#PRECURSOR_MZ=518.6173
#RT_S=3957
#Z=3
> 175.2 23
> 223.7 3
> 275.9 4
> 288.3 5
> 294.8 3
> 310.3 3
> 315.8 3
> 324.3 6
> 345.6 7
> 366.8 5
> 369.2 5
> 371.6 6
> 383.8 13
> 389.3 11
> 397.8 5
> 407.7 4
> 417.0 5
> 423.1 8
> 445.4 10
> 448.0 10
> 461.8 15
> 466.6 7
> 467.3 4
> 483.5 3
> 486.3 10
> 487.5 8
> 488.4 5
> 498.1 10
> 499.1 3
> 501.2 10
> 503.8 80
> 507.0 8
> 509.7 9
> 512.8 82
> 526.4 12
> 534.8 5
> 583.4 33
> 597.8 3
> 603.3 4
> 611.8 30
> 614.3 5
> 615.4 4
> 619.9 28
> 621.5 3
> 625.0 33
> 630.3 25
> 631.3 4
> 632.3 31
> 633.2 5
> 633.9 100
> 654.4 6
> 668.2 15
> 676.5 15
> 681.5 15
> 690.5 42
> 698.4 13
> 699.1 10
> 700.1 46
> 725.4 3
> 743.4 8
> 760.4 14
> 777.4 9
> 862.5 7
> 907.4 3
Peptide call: (+229.16)-RFNFQENTIR (confidence 0.99)
Calculated mass: 1552.8313 Da | Precursor error: -0.8 ppm | Matched intensity: 54% | Bond coverage: 7 of 9 | From protein: 40S ribosomal protein S3 (PAPYR_4798, A0ABQ8ULE9) | Residues: 78-87 | Protein's organism: Paratrimastix pyriformis | Neutral mass: 1552.830 Da | Stretches of unproven order: R1-N3
Peak annotations: y1 175.2; y2 288.3; y3 389.3; y5 632.3; y6 760.4; y7 907.4; b3^2+ 324.3; b4^2+ 397.8; b5^2+ 461.8; b6^2+ 526.4; b7^2+ 583.4; b8^2+ 633.9; b9^2+ 690.5; y4-NH3 486.3; y6-NH3 743.4; y7-H2O^2+ 445.4; b3-NH3 630.3; b4-NH3 777.4; b8-H2O^2+ 625.0; b9-H2O^2+ 681.5; prec-H2O^3+ 512.8; b3-NH3 isotope 631.3; y5 isotope 633.2

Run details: Sample: Paratrimastix pyriformis. Protease used: trypsin. Peptides were fragmented with CID and the spectra were recorded on Orbitrap Fusion. Fragment m/z values are accurate only to about 0.5.